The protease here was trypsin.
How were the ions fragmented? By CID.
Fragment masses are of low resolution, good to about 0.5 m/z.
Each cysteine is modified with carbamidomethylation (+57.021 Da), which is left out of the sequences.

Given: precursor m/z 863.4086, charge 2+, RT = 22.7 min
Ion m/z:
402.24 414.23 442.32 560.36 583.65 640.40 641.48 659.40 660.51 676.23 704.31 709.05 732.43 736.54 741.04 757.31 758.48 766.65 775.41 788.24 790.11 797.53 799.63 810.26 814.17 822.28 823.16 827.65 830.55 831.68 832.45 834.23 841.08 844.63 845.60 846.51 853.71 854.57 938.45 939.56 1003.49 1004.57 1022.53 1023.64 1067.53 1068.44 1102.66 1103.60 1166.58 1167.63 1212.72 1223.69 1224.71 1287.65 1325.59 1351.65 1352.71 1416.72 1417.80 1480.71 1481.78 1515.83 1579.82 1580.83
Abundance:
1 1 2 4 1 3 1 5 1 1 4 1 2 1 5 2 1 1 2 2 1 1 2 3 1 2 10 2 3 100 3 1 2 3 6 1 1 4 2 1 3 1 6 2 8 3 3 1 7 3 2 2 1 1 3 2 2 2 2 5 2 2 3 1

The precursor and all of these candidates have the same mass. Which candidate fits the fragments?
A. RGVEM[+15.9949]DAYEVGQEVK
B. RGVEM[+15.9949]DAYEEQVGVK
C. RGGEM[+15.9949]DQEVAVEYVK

The answer is A. b and y ions matched to peaks: 19 for A, 14 for B and 6 for C.

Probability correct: 99%
Peak annotations: [(442.32, "b4"), (560.36, "y5"), (659.40, "y6"), (660.51, "y6 iso1"), (704.31, "b6"), (775.41, "b7"), (854.57, "prec-H2O++"), (938.45, "b8"), (939.56, "b8 iso1"), (1022.53, "y9"), (1023.64, "y9 iso1"), (1067.53, "b9"), (1068.44, "b9 iso1"), (1166.58, "b10"), (1167.63, "b10 iso1"), (1351.65, "b12"), (1352.71, "b12 iso1"), (1480.71, "b13"), (1481.78, "b13 iso1"), (1579.82, "b14"), (1580.83, "b14 iso1")]